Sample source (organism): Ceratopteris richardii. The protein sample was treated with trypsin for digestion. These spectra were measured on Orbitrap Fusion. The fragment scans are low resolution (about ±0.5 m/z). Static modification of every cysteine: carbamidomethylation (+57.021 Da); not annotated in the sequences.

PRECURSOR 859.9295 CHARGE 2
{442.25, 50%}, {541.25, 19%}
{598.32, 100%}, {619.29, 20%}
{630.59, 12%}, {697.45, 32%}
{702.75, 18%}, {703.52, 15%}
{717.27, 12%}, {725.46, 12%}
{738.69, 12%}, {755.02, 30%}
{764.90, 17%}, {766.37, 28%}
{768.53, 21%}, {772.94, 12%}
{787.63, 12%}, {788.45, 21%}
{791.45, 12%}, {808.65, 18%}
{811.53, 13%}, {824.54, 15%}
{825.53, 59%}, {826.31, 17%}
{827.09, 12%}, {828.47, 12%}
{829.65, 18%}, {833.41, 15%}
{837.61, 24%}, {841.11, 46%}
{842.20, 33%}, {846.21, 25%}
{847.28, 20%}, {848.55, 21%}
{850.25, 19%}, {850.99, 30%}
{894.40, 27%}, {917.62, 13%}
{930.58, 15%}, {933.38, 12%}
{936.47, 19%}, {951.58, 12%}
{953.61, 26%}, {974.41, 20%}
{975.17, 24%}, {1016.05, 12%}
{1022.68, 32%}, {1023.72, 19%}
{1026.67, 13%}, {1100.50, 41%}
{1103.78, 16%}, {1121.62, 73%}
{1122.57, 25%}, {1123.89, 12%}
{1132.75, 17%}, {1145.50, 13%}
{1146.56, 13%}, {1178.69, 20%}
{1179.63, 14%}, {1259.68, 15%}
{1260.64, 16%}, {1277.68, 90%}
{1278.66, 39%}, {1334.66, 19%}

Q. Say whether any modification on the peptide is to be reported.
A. Modifications to report: none.

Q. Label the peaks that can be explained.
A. 442.25: y_4, 541.25: y_5 +V, 598.32: y_6 +G, 697.45: y_7 +V, 768.53: y_8 +A, 825.53: y_9 +G, 953.61: y_10 +Q, 1100.50: y_11 +F, 619.29: b_6, 766.37: b_7 +F, 894.40: b_8 +Q, 951.58: b_9 +G, 1022.68: b_10 +A, 1121.62: b_11 +V, 1178.69: b_12 +G, 1277.68: b_13 +V, 1334.66: b_14 +G, 936.47: y_10-NH3, 1259.68: b_13-H2O, 1260.64: b_13-NH3, 850.99: precursor-H2O++, 1023.72: b_10 isotope, 1122.57: b_11 isotope, 1179.63: b_12 isotope, 1278.66: b_13 isotope

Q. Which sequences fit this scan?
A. GFVDSLFQGAVGVGTQH
Assignment confidence: 99%
Alternative assignments: nothing close

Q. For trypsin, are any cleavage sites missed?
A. No site was missed.

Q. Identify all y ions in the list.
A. y4, y5, y6, y7, y8, y9, y10 and y11.